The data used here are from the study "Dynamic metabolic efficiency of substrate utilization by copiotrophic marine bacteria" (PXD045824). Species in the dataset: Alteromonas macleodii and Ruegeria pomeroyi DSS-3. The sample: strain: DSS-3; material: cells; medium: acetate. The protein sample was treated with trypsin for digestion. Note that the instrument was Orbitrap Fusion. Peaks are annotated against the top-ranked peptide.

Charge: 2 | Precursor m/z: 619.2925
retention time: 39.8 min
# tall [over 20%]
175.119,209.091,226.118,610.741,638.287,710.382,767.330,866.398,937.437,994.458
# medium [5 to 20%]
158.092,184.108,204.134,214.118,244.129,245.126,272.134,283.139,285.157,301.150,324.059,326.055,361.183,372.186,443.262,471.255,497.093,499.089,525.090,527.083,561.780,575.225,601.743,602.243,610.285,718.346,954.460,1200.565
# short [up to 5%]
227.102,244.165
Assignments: 175.119 [y1 +R] | 361.183 [y3 +AD] | 638.287 [y5 +NY] | 767.330 [y6 +E] | 866.398 [y7 +V] | 937.437 [y8 +A] | 994.458 [y9 +G] | 561.780 [y10²⁺ +K] | 244.129 [b2 +DK] | 301.150 [b3 +G] | 372.186 [b4 +A] | 471.255 [b5 +V] | 158.092 [y1-NH3] | 272.134 [y2-H2O] | 226.118 [b2-H2O] | 227.102 [b2-NH3] | 283.139 [b3-H2O] | 443.262 [a5] | 610.285 [parent-H2O²⁺]
Top hit: DKGAVENYADR, probability 99%
Modifications: none; Molecular formula: C51H80N16O20; Calculated monoisotopic mass: 1236.5735 Da; Error: -2.4 ppm; Intensity explained: 59%; Backbone bonds with an ion: 8 of 10; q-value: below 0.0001; From protein: Lipoprotein, putative (SPO2987, Q5LP63); Protein's organism: Ruegeria pomeroyi; Observed mass: 1236.570 Da; Order not fixed by the main ion series: N7-Y8, A9-D10